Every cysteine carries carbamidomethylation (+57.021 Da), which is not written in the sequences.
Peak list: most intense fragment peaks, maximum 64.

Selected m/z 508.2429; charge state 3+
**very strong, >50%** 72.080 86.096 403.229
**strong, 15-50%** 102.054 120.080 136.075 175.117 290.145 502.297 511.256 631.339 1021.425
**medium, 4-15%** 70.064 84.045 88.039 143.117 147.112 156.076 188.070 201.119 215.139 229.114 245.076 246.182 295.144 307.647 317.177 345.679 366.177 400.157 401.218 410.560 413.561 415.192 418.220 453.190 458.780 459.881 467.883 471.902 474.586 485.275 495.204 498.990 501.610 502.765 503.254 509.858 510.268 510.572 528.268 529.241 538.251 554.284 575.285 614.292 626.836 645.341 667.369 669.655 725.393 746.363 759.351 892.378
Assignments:
y1+ 175.12
y2+ 290.15
y3+ 403.23
y4+ 502.30
y5+ 631.34
y6+ 746.36
b3+ 400.16
b5+ 614.29
b5++ 307.65
b7+ 892.38
b8+ 1021.43
y4-NH3+ 485.28
b6-H2O+ 759.35
internal LT 215.14
internal DE 245.08
internal DHL 366.18
imm V 72.08
imm E-H2O 84.05
imm L/I 86.10
imm D 88.04
imm E 102.05
imm F 120.08
imm Y 136.08
Assignment: FDHLTYDEVLDR (0.99)
Elemental formula: C68H99N17O23
Mass error: -2.0 ppm
Bonds covered: 8 of 11
Species: Pseudomonas taiwanensis
Residues whose order the peaks leave open: F1-H3, L4-T5

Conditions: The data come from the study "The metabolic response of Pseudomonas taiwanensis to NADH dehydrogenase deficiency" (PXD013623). The sample was prepared from Pseudomonas taiwanensis. The sample: strain: VLB120; material: cells. Proteins were cut into peptides with trypsin. Acquisition was done on 6550 iFunnel Q-TOF LC/MS.